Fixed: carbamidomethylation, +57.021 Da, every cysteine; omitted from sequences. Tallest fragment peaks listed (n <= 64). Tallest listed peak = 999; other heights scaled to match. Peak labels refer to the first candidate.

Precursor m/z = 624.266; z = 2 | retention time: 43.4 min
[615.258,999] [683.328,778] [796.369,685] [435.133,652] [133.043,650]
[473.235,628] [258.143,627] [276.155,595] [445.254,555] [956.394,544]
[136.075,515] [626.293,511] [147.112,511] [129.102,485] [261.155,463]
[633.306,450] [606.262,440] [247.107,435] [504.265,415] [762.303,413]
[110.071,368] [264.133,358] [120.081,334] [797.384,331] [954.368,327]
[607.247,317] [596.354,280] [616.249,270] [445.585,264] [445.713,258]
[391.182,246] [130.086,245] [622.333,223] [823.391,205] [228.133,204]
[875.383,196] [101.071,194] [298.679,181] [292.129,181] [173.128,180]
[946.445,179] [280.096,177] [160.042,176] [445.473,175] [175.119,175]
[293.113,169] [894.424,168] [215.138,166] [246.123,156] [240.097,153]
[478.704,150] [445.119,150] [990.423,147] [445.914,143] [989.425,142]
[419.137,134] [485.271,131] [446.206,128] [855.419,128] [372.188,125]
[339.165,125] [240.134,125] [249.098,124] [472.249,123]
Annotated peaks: 147.112 -> y1 | 276.155 -> y2 | 391.182 -> y3 | 504.265 -> y4 | 633.306 -> y5 | 796.369 -> y6 | 956.394 -> y7 | 478.704 -> y7^2+ | 292.129 -> b2 | 129.102 -> y1-18 | 130.086 -> y1-17 | 258.143 -> y2-18 | 435.133 -> b3-17 | 954.368 -> b7-18 | 101.071 -> a1 | 264.133 -> a2 | 615.258 -> parent-18^2+ | 133.043 -> Imm-C(cam) | 136.075 -> Imm-Y
Peptide candidates:
- QYCYELDEK	0.99
PTMs: only the fixed ones
Explained intensity: 44%
Cleavages seen: 7 of 8
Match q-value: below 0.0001
Source protein: Vitronectin (VTN, P04004)
Residues: 178-186
Taxon: Homo sapiens
Neutral mass: 1246.517 Da
Cleavage: one end was not made by the enzyme
Stretches of unproven order: Q1-Y2

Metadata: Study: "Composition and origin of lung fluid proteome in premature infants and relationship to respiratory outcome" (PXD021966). Taxonomy: Homo sapiens. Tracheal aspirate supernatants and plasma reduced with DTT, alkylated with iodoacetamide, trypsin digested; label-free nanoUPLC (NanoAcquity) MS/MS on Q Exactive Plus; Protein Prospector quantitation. Recorded for this sample: material: tracheal aspirate; clinical group: intubated premature infant with lung injury. The peptides come from proteins digested with trypsin. The fragmentation method was HCD.